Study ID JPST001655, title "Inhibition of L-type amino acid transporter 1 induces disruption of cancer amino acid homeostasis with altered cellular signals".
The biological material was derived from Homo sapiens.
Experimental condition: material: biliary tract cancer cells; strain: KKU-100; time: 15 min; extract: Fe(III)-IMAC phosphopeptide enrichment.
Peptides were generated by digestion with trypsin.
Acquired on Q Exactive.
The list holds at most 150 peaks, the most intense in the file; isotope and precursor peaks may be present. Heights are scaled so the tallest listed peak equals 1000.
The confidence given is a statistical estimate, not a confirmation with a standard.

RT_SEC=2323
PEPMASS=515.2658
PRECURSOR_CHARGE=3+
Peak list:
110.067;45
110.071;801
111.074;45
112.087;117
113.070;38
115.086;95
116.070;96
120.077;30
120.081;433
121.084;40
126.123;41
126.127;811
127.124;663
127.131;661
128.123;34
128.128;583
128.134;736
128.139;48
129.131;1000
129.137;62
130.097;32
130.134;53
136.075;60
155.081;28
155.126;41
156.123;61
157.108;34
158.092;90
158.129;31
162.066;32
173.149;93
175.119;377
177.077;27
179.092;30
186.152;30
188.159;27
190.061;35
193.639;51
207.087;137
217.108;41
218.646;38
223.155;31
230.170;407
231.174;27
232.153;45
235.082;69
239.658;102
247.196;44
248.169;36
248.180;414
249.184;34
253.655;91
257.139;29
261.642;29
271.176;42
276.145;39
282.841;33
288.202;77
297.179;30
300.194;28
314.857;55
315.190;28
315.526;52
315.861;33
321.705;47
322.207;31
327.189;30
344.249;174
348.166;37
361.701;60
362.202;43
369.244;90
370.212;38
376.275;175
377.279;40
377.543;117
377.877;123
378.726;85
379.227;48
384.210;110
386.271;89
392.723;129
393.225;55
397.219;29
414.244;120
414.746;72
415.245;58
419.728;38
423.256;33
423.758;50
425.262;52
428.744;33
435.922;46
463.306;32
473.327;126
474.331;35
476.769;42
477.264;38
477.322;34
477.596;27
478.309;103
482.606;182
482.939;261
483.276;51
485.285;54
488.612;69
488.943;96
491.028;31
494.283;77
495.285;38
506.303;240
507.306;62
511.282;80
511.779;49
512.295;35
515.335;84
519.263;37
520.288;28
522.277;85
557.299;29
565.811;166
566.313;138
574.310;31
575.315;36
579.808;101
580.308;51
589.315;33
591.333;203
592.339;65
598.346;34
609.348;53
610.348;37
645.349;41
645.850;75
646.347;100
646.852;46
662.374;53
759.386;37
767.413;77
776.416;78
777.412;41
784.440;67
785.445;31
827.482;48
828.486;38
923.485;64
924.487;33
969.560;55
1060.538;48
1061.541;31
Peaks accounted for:
175.119,y1
288.202,y2
425.262,y3
386.271,b1
193.639,b1^2
784.440,b4
392.723,b4^2
476.769,b6^2
157.108,y1-18
158.092,y1-17
271.176,y2-17
494.283,y4-98
591.333,y5-98
662.374,y6-98
776.416,y7-98
923.485,y8-98
1060.538,y9-98
506.303,b2-17
253.655,b2-17^2
327.189,b3-17^2
767.413,b4-17
384.210,b4-17^2
419.728,b5-17^2
511.282,b7-98^2
579.808,b8-98^2
482.606,parent-98^3
110.071,imm H
112.087,imm R-17
120.081,imm F
230.170,intact tag
126.123,tag reporter
126.127,tag reporter
127.124,tag reporter
127.131,tag reporter
128.123,tag reporter
128.128,tag reporter
128.134,tag reporter
128.139,tag reporter
129.131,tag reporter
129.137,tag reporter
130.134,tag reporter
111.074,imm H 13C
121.084,imm F 13C
231.174,intact tag 13C
393.225,b4^2 13C
482.939,parent-98^3 13C
483.276,parent-98^3 13C2
495.285,y4-98 13C
507.306,b2-17 13C
511.779,b7-98^2 13C
580.308,b8-98^2 13C
592.339,y5-98 13C
785.445,b4 13C
924.487,y8-98 13C
1061.541,y9-98 13C
Likeliest peptide: [TMT6plex]-RHFNAPS[Phospho]HIR (99%)
Modifications: a TMT 6/10/11-plex tag on the N-terminus and phosphorylation on S7; Chemical formula: C62[13C]4H104N22[15N]O18P; Precursor error: -1.0 ppm; Bonds covered: 6 of 9; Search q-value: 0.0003; Protein match: Large ribosomal subunit protein uL24 (RPL26, P61254); Position in protein: 17-26; Observed mass: 1542.776 Da; Order not shown by the fragments: H2-N4, A5-P6